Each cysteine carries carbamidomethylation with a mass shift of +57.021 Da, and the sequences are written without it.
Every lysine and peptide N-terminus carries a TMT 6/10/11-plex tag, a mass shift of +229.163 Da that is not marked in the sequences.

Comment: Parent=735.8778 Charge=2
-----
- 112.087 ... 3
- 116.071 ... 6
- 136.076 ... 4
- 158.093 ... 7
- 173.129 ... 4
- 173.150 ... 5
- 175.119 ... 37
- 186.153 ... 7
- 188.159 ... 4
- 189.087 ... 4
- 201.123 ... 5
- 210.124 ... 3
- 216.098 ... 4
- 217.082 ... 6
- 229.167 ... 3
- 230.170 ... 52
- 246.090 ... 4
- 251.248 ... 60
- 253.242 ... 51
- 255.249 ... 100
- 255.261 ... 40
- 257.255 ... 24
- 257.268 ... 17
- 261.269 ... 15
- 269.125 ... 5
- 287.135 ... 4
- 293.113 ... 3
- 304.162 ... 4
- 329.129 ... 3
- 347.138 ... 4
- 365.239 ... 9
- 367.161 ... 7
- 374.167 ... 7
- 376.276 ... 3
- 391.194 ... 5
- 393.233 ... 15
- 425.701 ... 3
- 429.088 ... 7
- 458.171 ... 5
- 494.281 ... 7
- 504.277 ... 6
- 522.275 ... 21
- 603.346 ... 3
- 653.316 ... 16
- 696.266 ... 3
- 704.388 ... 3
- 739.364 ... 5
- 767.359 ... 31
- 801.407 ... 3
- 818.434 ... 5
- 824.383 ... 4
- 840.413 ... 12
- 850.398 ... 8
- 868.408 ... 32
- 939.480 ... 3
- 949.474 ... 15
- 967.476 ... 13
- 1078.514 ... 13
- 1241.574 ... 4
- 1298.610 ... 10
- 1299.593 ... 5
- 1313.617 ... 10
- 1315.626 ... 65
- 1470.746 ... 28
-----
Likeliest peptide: YEMNTVLSER
Conf.: 99%
Other candidates: none
Modifications: only the fixed ones
Molecular formula: C60[13C]4H104N15[15N]O21S
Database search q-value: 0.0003
Protein: Complement C3-like (A0A3Q2EAS2)
Location: 1417-1426
Measured neutral mass: 1469.741 Da
Order taken from the database: none
Peak assignments:
-----
- 112.087 ... 3 <R-17 immonium>
- 116.071 ... 6 <n/a>
- 136.076 ... 4 <Y immonium>
- 158.093 ... 7 <y1-17>
- 173.129 ... 4 <n/a>
- 173.150 ... 5 <n/a>
- 175.119 ... 37 <y1>
- 186.153 ... 7 <n/a>
- 188.159 ... 4 <n/a>
- 189.087 ... 4 <n/a>
- 201.123 ... 5 <n/a>
- 210.124 ... 3 <n/a>
- 216.098 ... 4 <n/a>
- 217.082 ... 6 <n/a>
- 229.167 ... 3 <n/a>
- 230.170 ... 52 <intact tag>
- 246.090 ... 4 <n/a>
- 251.248 ... 60 <n/a>
- 253.242 ... 51 <n/a>
- 255.249 ... 100 <n/a>
- 255.261 ... 40 <n/a>
- 257.255 ... 24 <n/a>
- 257.268 ... 17 <n/a>
- 261.269 ... 15 <n/a>
- 269.125 ... 5 <n/a>
- 287.135 ... 4 <y2-17>
- 293.113 ... 3 <n/a>
- 304.162 ... 4 <y2>
- 329.129 ... 3 <MNT-18 internal>
- 347.138 ... 4 <MNT internal>
- 365.239 ... 9 <a1>
- 367.161 ... 7 <n/a>
- 374.167 ... 7 <y3-17>
- 376.276 ... 3 <n/a>
- 391.194 ... 5 <y3>
- 393.233 ... 15 <b1>
- 425.701 ... 3 <n/a>
- 429.088 ... 7 <n/a>
- 458.171 ... 5 <n/a>
- 494.281 ... 7 <a2>
- 504.277 ... 6 <y4>
- 522.275 ... 21 <b2>
- 603.346 ... 3 <y5>
- 653.316 ... 16 <b3>
- 696.266 ... 3 <n/a>
- 704.388 ... 3 <y6>
- 739.364 ... 5 <a4>
- 767.359 ... 31 <b4>
- 801.407 ... 3 <y7-17>
- 818.434 ... 5 <y7>
- 824.383 ... 4 <n/a>
- 840.413 ... 12 <a5>
- 850.398 ... 8 <b5-18>
- 868.408 ... 32 <b5>
- 939.480 ... 3 <a6>
- 949.474 ... 15 <y8>
- 967.476 ... 13 <b6>
- 1078.514 ... 13 <y9>
- 1241.574 ... 4 <n/a>
- 1298.610 ... 10 <n/a>
- 1299.593 ... 5 <n/a>
- 1313.617 ... 10 <n/a>
- 1315.626 ... 65 <n/a>
- 1470.746 ... 28 <precursor>
-----

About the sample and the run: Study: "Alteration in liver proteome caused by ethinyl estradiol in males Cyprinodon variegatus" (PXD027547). Source species: Cyprinodon variegatus. Sample details: run type: fraction series; material: liver; sex: male; TMT mix: 5 ethinyl estradiol 100 ng/L pools and 5 solvent control (DMSO) pools; time: 7 days exposure. Proteins were proteolysed with trypsin. The data come from LTQ Orbitrap Elite.